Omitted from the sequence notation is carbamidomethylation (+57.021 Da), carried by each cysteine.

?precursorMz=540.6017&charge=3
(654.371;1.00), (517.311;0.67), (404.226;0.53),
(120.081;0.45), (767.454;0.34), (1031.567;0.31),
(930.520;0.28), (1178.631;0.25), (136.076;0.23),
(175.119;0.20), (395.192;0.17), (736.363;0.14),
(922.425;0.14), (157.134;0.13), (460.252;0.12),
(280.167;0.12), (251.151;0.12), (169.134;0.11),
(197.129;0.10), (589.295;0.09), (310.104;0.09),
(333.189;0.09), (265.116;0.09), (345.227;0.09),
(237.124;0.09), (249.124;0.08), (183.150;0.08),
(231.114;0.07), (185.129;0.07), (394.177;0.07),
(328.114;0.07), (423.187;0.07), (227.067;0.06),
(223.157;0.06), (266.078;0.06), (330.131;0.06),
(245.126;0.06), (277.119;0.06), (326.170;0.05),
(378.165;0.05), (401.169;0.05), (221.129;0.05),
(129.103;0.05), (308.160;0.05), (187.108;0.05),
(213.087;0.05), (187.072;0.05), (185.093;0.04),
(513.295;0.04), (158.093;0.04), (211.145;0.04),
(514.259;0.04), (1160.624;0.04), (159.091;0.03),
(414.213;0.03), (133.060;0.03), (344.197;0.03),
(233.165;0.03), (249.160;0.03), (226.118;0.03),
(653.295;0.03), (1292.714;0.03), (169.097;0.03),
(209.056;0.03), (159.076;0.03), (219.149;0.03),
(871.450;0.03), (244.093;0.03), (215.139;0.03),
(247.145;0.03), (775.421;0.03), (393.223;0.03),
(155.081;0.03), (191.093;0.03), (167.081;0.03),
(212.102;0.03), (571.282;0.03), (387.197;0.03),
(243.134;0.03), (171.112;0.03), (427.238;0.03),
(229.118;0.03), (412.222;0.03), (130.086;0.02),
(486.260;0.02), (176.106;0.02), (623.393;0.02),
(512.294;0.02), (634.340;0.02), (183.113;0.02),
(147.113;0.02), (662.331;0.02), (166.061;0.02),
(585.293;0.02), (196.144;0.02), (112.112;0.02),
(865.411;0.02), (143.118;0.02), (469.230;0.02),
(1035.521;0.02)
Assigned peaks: 175.12 is y1 | 345.23 is y3 | 460.25 is y4 | 589.30 is y5 | 736.36 is y6 | 865.41 is y7 | 922.43 is y8 | 1035.52 is y9 | 185.13 is b2 | 514.26 is b5 | 585.29 is b6 | 158.09 is y1-NH3 | 571.28 is y5-H2O | 157.13 is a2 | 486.26 is a5 | 120.08 is immonium F
Hits:
1. AIDDVALGEFEDAVR (0.99)
PTMs: none
Elemental formula: C70H110N18O26
Neutral mass: 1618.783 Da
Residues whose order the peaks leave open: A1-I2, D3-V5, A13-V14

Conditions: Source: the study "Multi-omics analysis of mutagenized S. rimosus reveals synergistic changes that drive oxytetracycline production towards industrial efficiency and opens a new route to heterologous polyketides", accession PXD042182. Biological source: Streptomyces rimosus subsp. rimosus. Conditions of this sample: material: cells. Enzymatic digestion was performed using trypsin. The data come from Q Exactive HF. Fragment peaks have been charge-reduced to 1+ wherever their charge could be determined.